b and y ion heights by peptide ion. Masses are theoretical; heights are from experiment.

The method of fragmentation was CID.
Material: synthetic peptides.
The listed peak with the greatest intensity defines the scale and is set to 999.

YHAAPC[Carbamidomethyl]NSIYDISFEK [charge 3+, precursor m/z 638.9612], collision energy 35
```
	212.116;1 y3^2
	276.155;5 y2
	301.130;50 b2
	312.174;11 y5^2
	350.647;14 b6^2
	369.687;6 y6^2
	372.167;43 b3
	407.669;28 b7^2
	423.224;101 y3
	443.204;59 b4
	451.185;290 b8^2
	451.219;290 y7^2
	507.727;648 b9^2
	507.761;648 y8^2
	510.256;157 y4
	540.257;34 b5
	551.277;89 y9^2
	589.258;168 b10^2
	623.340;243 y5
	646.772;28 b11^2
	688.314;64 y11^2
	703.314;149 b12^2
	736.840;69 y12^2
	738.367;168 y6
	746.830;211 b13^2
	772.359;39 y13^2
	807.877;53 y14^2
	814.330;62 b7
	820.364;71 b14^2
	876.406;52 y15^2
	884.885;105 b15^2
	901.362;999 b8
	901.430;999 y7
	1014.446;160 b9
	1014.514;160 y8
	1101.546;40 y9
	1177.510;9 b10
	1215.589;4 y10
	1292.536;2 b11
	1405.620;2 b12
```

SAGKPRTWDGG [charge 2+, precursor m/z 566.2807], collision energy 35
```
	159.076;1 b2
	216.098;5 b3
	221.126;1 b5^2
	248.088;7 y3
	299.177;3 b6^2
	344.193;28 b4
	346.162;3 y6^2
	349.701;8 b7^2
	394.688;7 y7^2
	434.167;20 y4
	441.246;16 b5
	442.741;47 b8^2
	458.735;76 y8^2
	487.246;311 y9^2
	500.254;824 b9^2
	522.765;88 y10^2
	528.765;49 b10^2
	535.215;103 y5
	597.347;27 b6
	691.316;23 y6
	698.394;18 b7
	788.369;999 y7
	884.474;25 b8
	916.464;13 y8
	973.485;78 y9
	999.501;8 b9
	1044.522;1 y10
	1056.522;1 b10
```

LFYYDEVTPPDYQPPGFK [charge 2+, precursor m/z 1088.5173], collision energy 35
```
	351.203;3 y3
	424.223;7 b3
	448.255;16 y4
	545.308;182 y5
	573.285;4 y10^2
	587.286;6 b4
	623.809;2 y11^2
	673.343;18 y12^2
	673.367;18 y6
	702.313;23 b5
	795.378;2 y14^2
	831.356;23 b6
	836.430;29 y7
	876.909;6 y15^2
	930.424;101 b7
	951.457;18 y8
	958.441;16 y16^2
	1031.472;268 b8
	1048.510;33 y9
	1128.525;31 b9
	1145.563;999 y10
	1225.578;1 b10
	1246.610;312 y11
	1340.604;6 b11
	1345.679;39 y12
	1474.721;17 y13
	1503.668;19 b12
	1589.748;17 y14
	1631.726;121 b13
	1728.779;4 b14
	1752.812;3 y15
	1825.832;1 b15
	1882.853;1 b16
	1915.875;1 y16
```

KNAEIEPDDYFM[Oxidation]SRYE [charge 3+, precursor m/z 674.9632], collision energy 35
```
	222.116;4 b4^2
	234.116;2 y3^2
	243.145;10 b2
	277.632;1 y4^2
	278.658;8 b5^2
	311.124;173 y2
	314.182;8 b3
	343.179;16 b6^2
	351.150;24 y5^2
	424.684;143 y6^2
	443.225;26 b4
	449.219;19 b8^2
	467.225;73 y3
	506.216;58 y7^2
	506.733;58 b9^2
	554.257;313 y4
	556.309;164 b5
	563.729;73 y8^2
	588.264;111 b10^2
	621.243;77 y9^2
	661.799;226 b11^2
	669.769;11 y10^2
	685.352;181 b6
	701.292;215 y5
	734.290;123 y11^2
	735.316;265 b12^2
	778.832;64 b13^2
	782.404;25 b7
	790.832;15 y12^2
	848.361;182 y6
	855.354;35 y13^2
	856.883;999 b14^2
	890.872;64 y14^2
	897.431;83 b8
	938.415;685 b15^2
	947.894;158 y15^2
	1011.424;33 y7
	1012.458;82 b9
	1126.451;25 y8
	1175.521;79 b10
	1241.478;11 y9
	1322.590;12 b11
	1338.531;5 y10
	1467.573;1 y11
	1580.657;1 y12
```